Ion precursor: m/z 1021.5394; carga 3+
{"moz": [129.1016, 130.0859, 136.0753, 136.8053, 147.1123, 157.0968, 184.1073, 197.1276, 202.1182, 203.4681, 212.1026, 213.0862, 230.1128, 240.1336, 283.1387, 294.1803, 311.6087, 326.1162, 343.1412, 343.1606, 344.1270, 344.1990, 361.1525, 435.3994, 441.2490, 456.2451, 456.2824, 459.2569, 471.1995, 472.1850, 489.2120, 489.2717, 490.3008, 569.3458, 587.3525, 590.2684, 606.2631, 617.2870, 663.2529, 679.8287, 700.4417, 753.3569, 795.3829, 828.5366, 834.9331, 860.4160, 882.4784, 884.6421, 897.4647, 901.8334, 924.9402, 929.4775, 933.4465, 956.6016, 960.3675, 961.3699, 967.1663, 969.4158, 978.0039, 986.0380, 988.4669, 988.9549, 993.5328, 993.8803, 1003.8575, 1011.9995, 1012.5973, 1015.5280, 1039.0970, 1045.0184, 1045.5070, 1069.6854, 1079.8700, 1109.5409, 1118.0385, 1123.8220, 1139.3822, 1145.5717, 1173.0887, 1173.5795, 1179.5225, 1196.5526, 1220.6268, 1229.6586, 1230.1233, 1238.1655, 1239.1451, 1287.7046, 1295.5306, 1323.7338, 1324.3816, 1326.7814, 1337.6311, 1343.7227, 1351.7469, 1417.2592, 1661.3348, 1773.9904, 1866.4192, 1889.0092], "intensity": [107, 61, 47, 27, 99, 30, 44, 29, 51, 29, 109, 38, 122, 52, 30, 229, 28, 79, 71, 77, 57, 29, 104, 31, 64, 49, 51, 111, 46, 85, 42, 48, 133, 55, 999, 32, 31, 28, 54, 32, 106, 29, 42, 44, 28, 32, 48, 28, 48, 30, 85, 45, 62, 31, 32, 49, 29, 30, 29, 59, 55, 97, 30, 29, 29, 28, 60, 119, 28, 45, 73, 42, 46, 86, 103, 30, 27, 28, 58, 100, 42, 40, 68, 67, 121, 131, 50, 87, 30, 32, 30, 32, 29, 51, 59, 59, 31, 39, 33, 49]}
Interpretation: QTMQVDEHARPQTTLEQLQKLPPVFK
Est. probability: 99%
Modifications: none; Precursor mass error: -1.8 ppm; Intensity explained: 68%; Cleavages seen: 17 of 25; From protein: 3-ketoacyl-CoA thiolase, mitochondrial (ACAA2, P42765); Location: 215-240; Organism: Homo sapiens; Precursor neutral mass: 3061.596 Da; Residues the ladder does not order: Q1-T2, D6-H8, A9-R10, P11-L15
Identified fragments: y5 587.3525; y2 294.1803; y4 490.3008; y21^2+ 1238.1655; b2 230.1128; b21-NH3^2+ 1230.1233; parent-H2O^3+ 1015.5280; b2-H2O 212.1026; y1-H2O 129.1016; y6 700.4417; b3 361.1525; b19^2+ 1118.0385; b20-NH3^2+ 1173.5795; y1 147.1123; b17-NH3^2+ 988.9549; y22^2+ 1287.7046; b19-NH3^2+ 1109.5409; b4-NH3 472.1850; b16-NH3^2+ 924.9402; internal-QVD 343.1606; b18-NH3^2+ 1045.5070; b3-H2O 343.1412; y21-NH3^2+ 1229.6586; internal-PPVF 441.2490; b16^2+ 933.4465; y1-NH3 130.0859; y24^2+ 1417.2592; y23^2+ 1351.7469; b20-H2O^2+ 1173.0887; b3-NH3 344.1270; b17-H2O^2+ 988.4669; a2 202.1182; b4-H2O 471.1995; b18-H2O^2+ 1045.0184; y7 828.5366; b4 489.2120; b10-NH3 1179.5225; y9 1069.6854; b10 1196.5526; b2-NH3 213.0862; y11 1326.7814; b10-NH3^2+ 590.2684; b15-NH3^2+ 860.4160; y8 956.6016; b8 969.4158; b13-NH3^2+ 753.3569; internal-PVF 344.1990; y3^2+ 197.1276; y18-NH3^2+ 1039.0970

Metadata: Source organism: Homo sapiens. Recorded for this sample: clinical group: histologically normal; time: fetal; material: liver; extract: basic reversed-phase peptide fractionation; method: basic reversed-phase fractionation, LTQ Orbitrap Elite; fraction: 01. Peptides were generated by digestion with trypsin. Tandem mass spectra were obtained by HCD.